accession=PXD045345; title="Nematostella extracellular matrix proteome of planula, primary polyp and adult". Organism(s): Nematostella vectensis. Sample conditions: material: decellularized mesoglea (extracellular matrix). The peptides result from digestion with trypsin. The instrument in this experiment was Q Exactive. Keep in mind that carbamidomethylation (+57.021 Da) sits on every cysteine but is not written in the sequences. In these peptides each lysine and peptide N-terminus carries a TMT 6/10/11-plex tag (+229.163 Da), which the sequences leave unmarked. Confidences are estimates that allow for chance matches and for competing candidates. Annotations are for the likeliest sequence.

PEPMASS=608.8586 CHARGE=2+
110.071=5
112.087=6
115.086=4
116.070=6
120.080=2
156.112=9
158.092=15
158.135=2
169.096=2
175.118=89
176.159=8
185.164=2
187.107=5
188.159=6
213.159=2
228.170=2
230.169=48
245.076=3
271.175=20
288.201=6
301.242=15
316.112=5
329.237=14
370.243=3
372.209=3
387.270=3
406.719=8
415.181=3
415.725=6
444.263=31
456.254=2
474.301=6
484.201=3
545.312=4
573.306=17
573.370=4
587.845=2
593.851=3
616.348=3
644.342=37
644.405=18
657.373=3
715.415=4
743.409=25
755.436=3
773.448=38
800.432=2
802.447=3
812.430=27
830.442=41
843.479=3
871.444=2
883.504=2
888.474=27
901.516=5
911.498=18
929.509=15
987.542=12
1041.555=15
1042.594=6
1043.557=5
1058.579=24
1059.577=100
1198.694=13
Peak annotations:
175.118,y1 +R
288.201,y2 +L
387.270,y3 +V
474.301,y4 +S
573.370,y5 +V
644.405,y6 +A
773.448,y7 +E
888.474,y8 +D
329.237,b1 +V
444.263,b2 +D
573.306,b3 +E
644.342,b4 +A
743.409,b5 +V
830.442,b6 +S
929.509,b7 +V
1042.594,b8 +L
158.092,y1-NH3
271.175,y2-NH3
370.243,y3-NH3
755.436,y7-H2O
871.444,y8-NH3
812.430,b6-H2O
911.498,b7-H2O
301.242,a1
545.312,a3
616.348,a4
715.415,a5
802.447,a6
901.516,a7
169.096,VS-H2O internal
185.164,VL-CO internal
187.107,VS internal
213.159,VL internal
245.076,DE internal
316.112,DEA internal
415.181,DEAV internal
112.087,R-NH3 immonium
230.169,cleaved tag
Rank 1: VDEAVSVLR 99%
Mods: only the fixed ones; Formula: C50[13C]4H94N13[15N]O17; Monoisotopic mass: 1215.7026 Da; Precursor mass error: +0.0 ppm; Backbone bonds with an ion: 8 of 8; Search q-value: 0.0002; From protein: Polyadenylate-binding protein (NEMVEDRAFT_v1g230864, A7SSV8); Residues the ladder does not order: none